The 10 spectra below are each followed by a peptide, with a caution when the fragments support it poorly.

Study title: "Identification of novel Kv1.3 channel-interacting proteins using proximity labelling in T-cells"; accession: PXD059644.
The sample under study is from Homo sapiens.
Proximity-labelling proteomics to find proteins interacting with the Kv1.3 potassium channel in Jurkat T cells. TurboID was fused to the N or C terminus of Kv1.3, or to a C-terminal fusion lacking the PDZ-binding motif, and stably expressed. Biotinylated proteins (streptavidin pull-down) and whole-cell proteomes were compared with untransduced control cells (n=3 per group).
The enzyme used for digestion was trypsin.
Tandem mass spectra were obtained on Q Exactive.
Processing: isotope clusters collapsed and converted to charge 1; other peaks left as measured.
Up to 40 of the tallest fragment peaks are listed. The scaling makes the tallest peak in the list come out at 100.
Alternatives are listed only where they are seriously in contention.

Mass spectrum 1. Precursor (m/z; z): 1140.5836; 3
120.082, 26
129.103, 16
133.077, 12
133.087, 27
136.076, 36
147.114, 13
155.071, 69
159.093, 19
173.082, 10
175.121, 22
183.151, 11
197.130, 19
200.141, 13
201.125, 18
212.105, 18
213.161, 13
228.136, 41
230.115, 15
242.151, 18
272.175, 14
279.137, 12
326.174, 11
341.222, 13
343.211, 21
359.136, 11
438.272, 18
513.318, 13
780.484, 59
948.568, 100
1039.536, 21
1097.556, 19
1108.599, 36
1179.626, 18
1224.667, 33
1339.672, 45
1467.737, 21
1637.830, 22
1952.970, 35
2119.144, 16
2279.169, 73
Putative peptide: AGLELTSSEGGLPVLQTQGLQC[Carbamidomethyl]AC[Carbamidomethyl]PAPGLAVAPR isolated at M+1
Assignment confidence: 55%
Other candidates: AGLELTSSEGGLPVLQ[Deamidated]TQGLQC[Carbamidomethyl]AC[Carbamidomethyl]PAPGLAVAPR 20%; AGLELTSSEGGLPVLQTQ[Deamidated]GLQC[Carbamidomethyl]AC[Carbamidomethyl]PAPGLAVAPR 15%
Either deamidation, or the instrument picked a heavier isotope.
Protein: Protein phosphatase Slingshot homolog 2 (SSH2, Q76I76)
Protein positions: 1361-1394
Fragment annotation (best match): 948.568 (y10); 780.484 (y8); 1339.672 (y13); 228.136 (internal GGL); 1108.599 (y11); 1637.830 (y16); 175.121 (y1); 1467.737 (y14); 343.211 (y3); 1097.556 (b12-H2O); 242.151 (b3); 438.272 (internal PVLQ); 1179.626 (y12); 272.175 (y2); 513.318 (y5); 341.222 (internal VLQ)

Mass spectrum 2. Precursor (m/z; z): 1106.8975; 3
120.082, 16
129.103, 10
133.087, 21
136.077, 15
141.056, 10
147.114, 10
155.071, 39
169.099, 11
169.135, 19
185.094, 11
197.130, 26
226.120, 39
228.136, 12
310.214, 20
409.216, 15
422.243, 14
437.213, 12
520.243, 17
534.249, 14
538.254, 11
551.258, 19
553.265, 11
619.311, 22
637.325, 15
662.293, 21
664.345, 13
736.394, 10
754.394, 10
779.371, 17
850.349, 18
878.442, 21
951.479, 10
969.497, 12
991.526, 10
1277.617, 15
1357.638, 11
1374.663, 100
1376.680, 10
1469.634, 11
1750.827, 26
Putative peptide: EPEVTVVSQPTEPQPVLIPSININSDSGENK isolated at M+1
Assignment confidence: 60%
Other candidates: none found
Fragment annotation: 1374.663 (y13); 310.214 (internal PVL); 850.349 (y8); 637.325 (b6-H2O); 1277.617 (y12); 422.243 (internal PQPV); 534.249 (y5); 437.213 (b4-H2O); 969.497 (b9); 553.265 (internal PTEPQ); 1357.638 (y13-NH3); 538.254 (b5-H2O); 736.394 (b7-H2O); 754.394 (b7); 147.114 (y1); 129.103 (y1-H2O); 1376.680 (b13-NH3); 951.479 (b9-H2O)

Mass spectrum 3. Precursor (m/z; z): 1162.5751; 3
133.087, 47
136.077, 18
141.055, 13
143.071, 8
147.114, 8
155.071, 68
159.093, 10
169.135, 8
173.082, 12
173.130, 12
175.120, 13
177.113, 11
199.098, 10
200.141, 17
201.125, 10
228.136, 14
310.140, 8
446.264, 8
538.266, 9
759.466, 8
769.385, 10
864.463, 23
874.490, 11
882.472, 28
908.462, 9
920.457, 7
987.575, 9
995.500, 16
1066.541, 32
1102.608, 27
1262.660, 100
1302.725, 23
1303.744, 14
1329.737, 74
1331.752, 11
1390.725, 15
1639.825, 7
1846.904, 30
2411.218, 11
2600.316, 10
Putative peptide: GSSLSIHSLPSGPSSPFPTEEQPVASWALSFER isolated at M+1
Assignment confidence: 90%
Other candidates: none found
Protein: Regulator of G-protein signaling 14 (RGS14, O43566)
Protein positions: 38-70
Residues whose order the peaks leave open: G1-S8, P10-F17, P18-E21, P23-A25, W27-L29, S30-E32
Fragment annotation: 1262.660 (y11); 1846.904 (y16); 882.472 (b9); 864.463 (b9-H2O); 995.500 (y8); 1390.725 (y12); 175.120 (y1); 769.385 (b8); 159.093 (immonium W); 538.266 (y4); 908.462 (y7)

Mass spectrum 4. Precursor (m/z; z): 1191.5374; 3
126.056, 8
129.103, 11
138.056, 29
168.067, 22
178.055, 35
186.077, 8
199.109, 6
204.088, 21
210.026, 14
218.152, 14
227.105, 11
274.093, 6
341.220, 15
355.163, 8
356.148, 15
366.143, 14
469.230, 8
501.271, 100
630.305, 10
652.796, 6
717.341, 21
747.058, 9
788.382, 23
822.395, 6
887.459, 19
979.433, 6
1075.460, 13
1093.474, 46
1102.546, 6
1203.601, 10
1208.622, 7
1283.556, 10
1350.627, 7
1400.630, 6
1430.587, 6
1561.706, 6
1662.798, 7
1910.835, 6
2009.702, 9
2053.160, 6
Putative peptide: ENENIHNQNPEELC[Carbamidomethyl]TSPTLM[Oxidation]TSQVASEPGEAK isolated at M+2
Assignment confidence: 90%
Other candidates: none found
Protein: Bridging integrator 2 (BIN2, Q9UBW5)
Protein positions: 483-514
Residues whose order the peaks leave open: E1-Q8, P10-L13, C14-L19, S22-Q23, P28-E30, A31-K32
Fragment annotation: 501.271 (y5); 1093.474 (b9); 788.382 (y8); 717.341 (y7); 887.459 (y9); 356.148 (internal PEE); 218.152 (y2); 1075.460 (b9-H2O); 129.103 (y1-H2O); 227.105 (internal PE); 1203.601 (y12); 630.305 (y6); 355.163 (internal PGEA); 469.230 (internal PEEL); 1350.627 (y13); 1102.546 (y11); 979.433 (b8); 822.395 (y16-H2O^2); 199.109 (internal PT); 1561.706 (b13); 1430.587 (b12-H2O)

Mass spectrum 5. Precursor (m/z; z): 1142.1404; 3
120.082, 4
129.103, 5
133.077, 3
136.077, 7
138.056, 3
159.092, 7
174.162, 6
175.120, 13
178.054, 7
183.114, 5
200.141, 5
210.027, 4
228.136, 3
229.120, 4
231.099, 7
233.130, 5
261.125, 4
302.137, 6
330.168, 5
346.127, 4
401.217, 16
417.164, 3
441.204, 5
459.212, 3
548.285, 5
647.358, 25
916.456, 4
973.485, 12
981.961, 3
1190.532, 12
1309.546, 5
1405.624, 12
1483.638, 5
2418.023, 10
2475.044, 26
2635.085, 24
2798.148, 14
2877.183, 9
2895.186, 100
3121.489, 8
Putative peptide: LDTEAPYC[Carbamidomethyl]GPSSYNQGQESGAGC[Carbamidomethyl]GPGDVFPER + a sodium ion in place of a proton (+21.982 Da) (site open)
Assignment confidence: 90%
Other candidates: none found
Protein: Keratinocyte proline-rich protein (KPRP, Q5T749)
Protein positions: 523-554
Fragment annotation: 2895.186 (y27); 2475.044 (y24); 647.358 (y5); 2635.085 (y25); 401.217 (y3); 2798.148 (y26); 175.120 (y1); 1405.624 (y14); 973.485 (y9); 1190.532 (y11); 2418.023 (y23); 2877.183 (b28); 136.077 (immonium Y); 231.099 (internal TE); 302.137 (internal TEA); 233.130 (internal PY-CO); 1309.546 (y25-NH3^2); 1483.638 (y28^2); 441.204 (b4-H2O); 330.168 (b3); 548.285 (y4); 346.127 (internal DTE); 916.456 (y8); 229.120 (b2); 120.082 (immonium F); 261.125 (internal PY); 417.164 (internal DTEA); 459.212 (b4)

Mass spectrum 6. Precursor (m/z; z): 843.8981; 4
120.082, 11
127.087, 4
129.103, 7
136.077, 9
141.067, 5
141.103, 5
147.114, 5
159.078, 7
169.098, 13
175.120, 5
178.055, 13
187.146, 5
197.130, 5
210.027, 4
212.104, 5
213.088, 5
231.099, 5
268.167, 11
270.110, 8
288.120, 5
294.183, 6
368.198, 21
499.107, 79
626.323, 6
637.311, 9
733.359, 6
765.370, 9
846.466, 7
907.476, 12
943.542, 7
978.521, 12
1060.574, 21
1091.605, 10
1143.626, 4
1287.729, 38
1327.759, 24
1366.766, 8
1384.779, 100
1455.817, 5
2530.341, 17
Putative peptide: GTEAPAVVTEEEDDDEETAPPVIAPRPDH[Carbamidomethyl]TK
Assignment confidence: 30%
Other candidates: GTEAPAVVTEEEDDDEETAPPVIAPRPD[Carbamidomethyl]HTK 10%
Too few site-determining ions to place the modification firmly.
Fragment annotation (best match): 1384.779 (y12); 1287.729 (y11); 169.098 (internal AP); 907.476 (y7); 978.521 (y8); 268.167 (internal PAV); 1091.605 (y9); 1366.766 (y12-H2O); 270.110 (b3-H2O); 159.078 (b2); 129.103 (y1-H2O); 294.183 (internal PPV); 626.323 (b7); 1455.817 (y13); 213.088 (internal PD); 141.067 (b2-H2O); 231.099 (internal TE); 147.114 (y1); 288.120 (b3); 197.130 (internal PV); 141.103 (internal AP-CO)

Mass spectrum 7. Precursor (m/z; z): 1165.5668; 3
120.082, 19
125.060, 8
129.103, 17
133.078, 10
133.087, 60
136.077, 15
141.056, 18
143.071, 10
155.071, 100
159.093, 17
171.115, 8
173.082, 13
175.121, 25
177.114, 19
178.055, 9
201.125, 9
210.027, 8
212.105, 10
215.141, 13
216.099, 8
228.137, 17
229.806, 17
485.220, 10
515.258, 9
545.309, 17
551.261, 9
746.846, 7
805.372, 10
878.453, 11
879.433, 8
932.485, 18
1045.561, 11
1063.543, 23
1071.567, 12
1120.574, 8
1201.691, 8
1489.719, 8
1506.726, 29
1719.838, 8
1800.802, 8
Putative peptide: C[Carbamidomethyl]QTLLAVLQTSSTGNEAGGVNSNQFEELLQER isolated at M+1
Assignment confidence: 60%
Other candidates: none found
Fragment annotation: 1506.726 (y12); 175.121 (y1); 1063.543 (y8); 120.082 (immonium F); 545.309 (y4); 485.220 (b4-H2O); 1489.719 (y12-NH3); 1719.838 (y15)

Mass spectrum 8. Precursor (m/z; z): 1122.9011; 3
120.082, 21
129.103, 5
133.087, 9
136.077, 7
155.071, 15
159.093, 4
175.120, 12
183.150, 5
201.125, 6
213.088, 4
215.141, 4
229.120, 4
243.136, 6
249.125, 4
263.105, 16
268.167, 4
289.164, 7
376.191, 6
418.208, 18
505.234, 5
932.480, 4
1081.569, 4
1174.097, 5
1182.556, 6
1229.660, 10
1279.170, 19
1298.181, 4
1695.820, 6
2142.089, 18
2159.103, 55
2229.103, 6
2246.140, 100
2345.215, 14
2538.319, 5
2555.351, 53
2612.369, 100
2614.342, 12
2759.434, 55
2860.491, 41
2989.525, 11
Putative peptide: FDLETFGPLVSPPIRPSLSEGLFNAFDENR isolated at M+2
Assignment confidence: 99%
Other candidates: none found
Protein: Ubiquitin carboxyl-terminal hydrolase 32 (USP32, Q8NFA0)
Protein positions: 215-244
Residues whose order the peaks leave open: F1-D2, P12-R15, P16-E20, G21-D27
Fragment annotation: 2612.369 (y24); 2246.140 (y20); 2159.103 (y19); 2759.434 (y25); 2555.351 (y23); 2860.491 (y26); 120.082 (immonium F); 2142.089 (y19-NH3); 418.208 (y3); 263.105 (b2); 2345.215 (y21); 175.120 (y1); 2989.525 (y27); 1229.660 (y22^2); 289.164 (y2); 243.136 (internal LE); 201.125 (internal SL); 2229.103 (y20-NH3); 376.191 (b3); 1695.820 (y15); 1182.556 (y10); 2538.319 (y23-NH3); 505.234 (b4); 215.141 (internal LE-CO); 268.167 (internal GPL); 229.120 (internal DL); 1298.181 (y24-NH3^2); 249.125 (internal TF)

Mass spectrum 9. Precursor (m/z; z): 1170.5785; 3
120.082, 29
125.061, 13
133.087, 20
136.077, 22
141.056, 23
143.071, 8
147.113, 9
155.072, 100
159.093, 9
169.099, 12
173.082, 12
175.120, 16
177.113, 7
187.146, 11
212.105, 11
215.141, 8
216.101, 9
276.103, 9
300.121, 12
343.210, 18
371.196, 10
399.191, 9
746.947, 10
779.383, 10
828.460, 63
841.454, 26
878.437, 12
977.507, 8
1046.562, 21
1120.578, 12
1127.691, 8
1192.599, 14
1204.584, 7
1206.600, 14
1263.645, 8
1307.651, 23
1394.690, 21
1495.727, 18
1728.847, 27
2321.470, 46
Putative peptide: ARPGMVSTFEQYQFLYDVIASTYPAQNGQVK isolated at M+1
Assignment confidence: 60%
Other candidates: none found
Fragment annotation: 120.082 (immonium F); 841.454 (y8); 136.077 (immonium Y); 1495.727 (b13); 1192.599 (y11); 878.437 (b15^2); 147.113 (y1); 1263.645 (y12); 1204.584 (b11)

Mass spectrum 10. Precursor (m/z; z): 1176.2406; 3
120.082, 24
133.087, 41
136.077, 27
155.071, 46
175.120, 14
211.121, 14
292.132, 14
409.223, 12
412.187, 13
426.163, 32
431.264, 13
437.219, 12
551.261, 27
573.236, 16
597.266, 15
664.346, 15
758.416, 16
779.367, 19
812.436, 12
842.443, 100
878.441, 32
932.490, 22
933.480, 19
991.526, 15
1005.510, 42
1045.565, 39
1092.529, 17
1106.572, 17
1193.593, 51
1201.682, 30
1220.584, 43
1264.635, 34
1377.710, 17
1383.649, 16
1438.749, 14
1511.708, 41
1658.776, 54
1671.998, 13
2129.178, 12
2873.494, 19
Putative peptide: ARPGM[Oxidation]VSTFEQYQFLYDVIASTYPAQN[Deamidated]GQVK isolated at M+1
Assignment confidence: 85%
Other candidates: none found
Protein: Receptor-type tyrosine-protein phosphatase C (PTPRC, P08575)
Protein positions: 1207-1237
Residues whose order the peaks leave open: A1-E10, L15-V18, S21-T22, P24-N27, G28-K31
Fragment annotation: 842.443 (y8); 1658.776 (b14); 1193.593 (y11); 1220.584 (b11); 1005.510 (y9); 1511.708 (b13); 1264.635 (y12); 136.077 (immonium Y); 120.082 (immonium F); 1377.710 (y13); 1092.529 (b10); 1383.649 (b12); 597.266 (internal PAQN[Deamidated]GQ); 292.132 (internal QY); 211.121 (b2-NH3); 431.264 (y4); 412.187 (internal PAQN[Deamidated])